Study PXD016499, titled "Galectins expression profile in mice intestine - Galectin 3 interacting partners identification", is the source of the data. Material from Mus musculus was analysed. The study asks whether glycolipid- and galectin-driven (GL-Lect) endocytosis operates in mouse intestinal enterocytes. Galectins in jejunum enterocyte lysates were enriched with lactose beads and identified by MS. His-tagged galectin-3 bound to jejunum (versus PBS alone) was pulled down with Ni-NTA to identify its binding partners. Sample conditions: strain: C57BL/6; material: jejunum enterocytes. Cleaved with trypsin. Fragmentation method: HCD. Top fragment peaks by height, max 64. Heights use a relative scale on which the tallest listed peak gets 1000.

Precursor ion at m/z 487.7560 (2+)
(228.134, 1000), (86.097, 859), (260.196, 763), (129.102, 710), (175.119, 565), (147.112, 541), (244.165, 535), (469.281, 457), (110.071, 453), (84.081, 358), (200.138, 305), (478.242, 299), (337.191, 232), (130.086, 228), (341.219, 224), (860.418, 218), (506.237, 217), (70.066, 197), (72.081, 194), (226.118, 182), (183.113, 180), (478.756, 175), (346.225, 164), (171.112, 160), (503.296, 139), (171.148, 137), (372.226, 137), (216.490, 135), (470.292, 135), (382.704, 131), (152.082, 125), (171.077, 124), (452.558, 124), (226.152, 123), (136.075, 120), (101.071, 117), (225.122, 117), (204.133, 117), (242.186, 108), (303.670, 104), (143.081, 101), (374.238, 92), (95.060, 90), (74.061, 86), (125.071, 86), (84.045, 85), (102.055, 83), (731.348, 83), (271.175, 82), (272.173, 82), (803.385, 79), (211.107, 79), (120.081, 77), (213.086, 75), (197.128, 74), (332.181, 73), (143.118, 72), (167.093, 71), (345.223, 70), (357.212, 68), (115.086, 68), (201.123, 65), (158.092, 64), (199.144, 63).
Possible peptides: {"[Gln->pyro-Glu]-QVTGHPQPK": "very strong, 99%"}
PTMs: cyclisation to pyroglutamate on the N-terminus; Precursor error: -0.7 ppm; Bond coverage: 7 of 8; Source protein: Myosin XVB (Myo15b, I7HPW8); Precursor neutral mass: 973.497 Da; Residues the ladder does not order: Q1-V2
Interpreted peaks: 147.11 is y1 | 244.17 is y2 | 372.23 is y3 | 469.28 is y4 | 303.67 is y5^2+ | 332.18 is y6^2+ | 382.70 is y7^2+ | 211.11 is b2 | 506.24 is b5 | 731.35 is b7 | 129.10 is y1-H2O | 130.09 is y1-NH3 | 84.05 is a1 | 183.11 is a2 | 478.24 is a5 | 478.76 is precursor-H2O^2+ | 70.07 is immonium P | 72.08 is immonium V | 74.06 is immonium T | 84.08 is immonium K-NH3 | 101.07 is immonium Q | 110.07 is immonium H